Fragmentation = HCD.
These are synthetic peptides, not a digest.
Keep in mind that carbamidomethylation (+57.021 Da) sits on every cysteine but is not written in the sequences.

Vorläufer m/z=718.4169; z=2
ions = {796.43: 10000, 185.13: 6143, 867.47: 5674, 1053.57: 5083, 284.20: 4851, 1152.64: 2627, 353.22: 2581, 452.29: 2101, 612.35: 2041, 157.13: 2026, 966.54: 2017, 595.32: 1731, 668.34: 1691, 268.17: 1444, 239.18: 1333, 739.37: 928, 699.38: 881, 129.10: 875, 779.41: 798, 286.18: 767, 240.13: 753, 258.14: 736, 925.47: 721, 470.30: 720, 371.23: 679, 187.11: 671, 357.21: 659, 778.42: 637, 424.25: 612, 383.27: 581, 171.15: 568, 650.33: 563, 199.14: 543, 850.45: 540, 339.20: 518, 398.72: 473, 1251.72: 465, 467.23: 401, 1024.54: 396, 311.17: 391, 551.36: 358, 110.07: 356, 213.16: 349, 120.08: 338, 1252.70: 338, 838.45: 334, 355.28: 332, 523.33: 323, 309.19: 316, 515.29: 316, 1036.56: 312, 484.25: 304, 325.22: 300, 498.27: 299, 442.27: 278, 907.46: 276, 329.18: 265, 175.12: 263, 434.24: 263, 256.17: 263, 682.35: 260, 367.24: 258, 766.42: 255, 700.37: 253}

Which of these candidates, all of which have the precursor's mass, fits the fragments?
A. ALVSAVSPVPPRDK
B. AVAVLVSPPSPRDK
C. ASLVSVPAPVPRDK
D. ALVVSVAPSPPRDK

Chosen: D (ALVVSVAPSPPRDK). Tally of matched b and y ions: 8 for A, 4 for B, 2 for C and 15 for D.

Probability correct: 0.99
Labelled peaks: 129.10 = y1-H2O, 157.13 = a2, 171.15 = int(VV-CO), 185.13 = b2, 187.11 = int(VS), 199.14 = int(VV), 213.16 = int(LV), 240.13 = int(SVA-H2O), 258.14 = int(SVA), 268.17 = int(VAP), 284.20 = b3, 286.18 = int(VVS), 357.21 = int(VSVA), 383.27 = b4, 398.72 = y7^2, 434.24 = y8^2, 452.29 = b5-H2O, 470.30 = b5, 498.27 = y4-NH3, 515.29 = y4, 551.36 = b6-H2O, 595.32 = y5-NH3, 612.35 = y5, 650.33 = int(PSPPRD), 682.35 = y6-NH3, 699.38 = y6, 778.42 = y7-H2O, 779.41 = y7-NH3, 796.43 = y7, 850.45 = y8-NH3, 867.47 = y8, 966.54 = y9, 1053.57 = y10, 1152.64 = y11, 1251.72 = y12